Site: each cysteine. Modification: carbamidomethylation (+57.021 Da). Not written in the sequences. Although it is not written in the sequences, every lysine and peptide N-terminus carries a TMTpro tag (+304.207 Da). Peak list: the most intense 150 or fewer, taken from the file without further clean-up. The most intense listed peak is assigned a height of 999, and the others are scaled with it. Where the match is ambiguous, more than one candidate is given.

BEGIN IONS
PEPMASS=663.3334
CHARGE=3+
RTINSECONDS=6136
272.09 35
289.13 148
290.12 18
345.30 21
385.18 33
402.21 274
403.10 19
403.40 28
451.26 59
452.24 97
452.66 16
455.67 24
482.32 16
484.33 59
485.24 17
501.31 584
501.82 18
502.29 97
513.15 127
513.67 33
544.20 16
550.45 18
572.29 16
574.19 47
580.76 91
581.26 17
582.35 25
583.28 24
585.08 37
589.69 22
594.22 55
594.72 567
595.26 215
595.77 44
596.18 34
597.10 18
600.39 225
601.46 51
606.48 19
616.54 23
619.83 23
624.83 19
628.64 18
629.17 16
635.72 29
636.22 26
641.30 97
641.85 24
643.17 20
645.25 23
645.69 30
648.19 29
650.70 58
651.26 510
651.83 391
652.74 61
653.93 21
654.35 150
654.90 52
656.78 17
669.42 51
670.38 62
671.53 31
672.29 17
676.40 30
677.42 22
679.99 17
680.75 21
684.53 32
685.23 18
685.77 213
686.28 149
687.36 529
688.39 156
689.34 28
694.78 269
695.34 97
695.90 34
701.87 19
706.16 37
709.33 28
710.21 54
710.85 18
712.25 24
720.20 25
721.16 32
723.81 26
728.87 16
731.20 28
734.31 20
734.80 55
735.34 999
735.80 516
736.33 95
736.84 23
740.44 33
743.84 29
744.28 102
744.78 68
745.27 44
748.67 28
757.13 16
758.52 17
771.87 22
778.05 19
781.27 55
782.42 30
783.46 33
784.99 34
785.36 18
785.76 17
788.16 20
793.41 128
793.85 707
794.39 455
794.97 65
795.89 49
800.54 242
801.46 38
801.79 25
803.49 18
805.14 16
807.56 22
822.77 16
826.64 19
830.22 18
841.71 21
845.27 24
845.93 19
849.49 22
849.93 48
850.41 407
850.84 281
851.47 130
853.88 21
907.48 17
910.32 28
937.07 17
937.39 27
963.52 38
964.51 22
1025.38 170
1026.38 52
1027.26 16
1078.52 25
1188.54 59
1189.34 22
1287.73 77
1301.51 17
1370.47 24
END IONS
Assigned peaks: none made
Matches: no reliable match
Precursor neutral mass: 1986.978 Da

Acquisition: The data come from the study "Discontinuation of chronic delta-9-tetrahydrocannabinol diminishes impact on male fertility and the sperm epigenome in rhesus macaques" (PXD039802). Taxon: Macaca mulatta. Experimental condition: run type: fraction series; material: seminal fluid; mixed conditions: pre-THC, moderate THC, heavy THC and post-discontinuation samples plus pooled reference. Proteolysis: trypsin. Which instrument? Orbitrap Fusion. Fragment tolerance: 0.5 m/z.